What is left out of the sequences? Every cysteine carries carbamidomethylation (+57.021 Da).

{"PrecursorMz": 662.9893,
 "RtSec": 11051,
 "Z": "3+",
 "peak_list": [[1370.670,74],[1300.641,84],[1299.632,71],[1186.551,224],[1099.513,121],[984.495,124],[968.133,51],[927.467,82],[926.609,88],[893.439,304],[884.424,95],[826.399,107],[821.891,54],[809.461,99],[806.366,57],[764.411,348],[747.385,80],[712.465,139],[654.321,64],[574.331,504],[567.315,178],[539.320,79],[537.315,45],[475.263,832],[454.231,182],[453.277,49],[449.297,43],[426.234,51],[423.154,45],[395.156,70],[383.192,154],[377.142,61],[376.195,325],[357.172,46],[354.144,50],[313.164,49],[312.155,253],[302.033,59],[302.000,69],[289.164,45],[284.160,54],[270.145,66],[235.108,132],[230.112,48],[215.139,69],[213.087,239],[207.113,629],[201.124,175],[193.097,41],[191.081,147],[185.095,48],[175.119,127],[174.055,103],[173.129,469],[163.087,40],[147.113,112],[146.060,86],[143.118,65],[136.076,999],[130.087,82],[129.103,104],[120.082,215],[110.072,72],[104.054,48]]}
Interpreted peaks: 175.119: y1, 289.164: y2, 376.195: y3, 475.263: y4, 574.331: y5, 764.411: y6, 927.467: y7, 984.495: y8, 1099.513: y9, 1186.551: y10, 1299.632: y11, 1370.670: y12, 235.108: b2, 747.385: y6-NH3, 207.113: a2, 173.129: int(LS-CO), 201.124: int(LS), 213.087: int(PD), 312.155: int(PDV), 354.144: int(YW[+3.9949]), 383.192: int(PDVA), 423.154: int(SDGY), 454.231: int(PDVAA), 567.315: int(PDVAAL), 136.076: Y immonium, 1300.641: y11 iso1
What it could be: {"AYPDVAALSDGYW[+3.9949]VVSNR": "90%"}
Formula: C89H131N23O29
Monoisotopic mass: 1985.9483 Da
Matched intensity: 68%
Bond coverage: 13 of 17
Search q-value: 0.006
Organism: Homo sapiens
Precursor neutral mass: 1985.946 Da
Order not fixed by the main ion series: A1-Y2, P3-A6

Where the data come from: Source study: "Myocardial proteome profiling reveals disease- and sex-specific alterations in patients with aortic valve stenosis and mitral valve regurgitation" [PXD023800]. The sample was prepared from Homo sapiens. Left ventricular myocardial biopsies from patients with aortic valve stenosis, mitral valve regurgitation and healthy donor hearts were profiled by label-free proteomics to find disease- and sex-specific protein changes. Individual samples were measured on an Orbitrap Fusion, and a pooled reference peptide mix from all groups was measured on a Q Exactive HF-X. Recorded for this sample: run type: pooled QC; method: Q Exactive HF-X, label-free data-dependent acquisition, unfractionated. The digestion used trypsin. Ion dissociation was performed by HCD.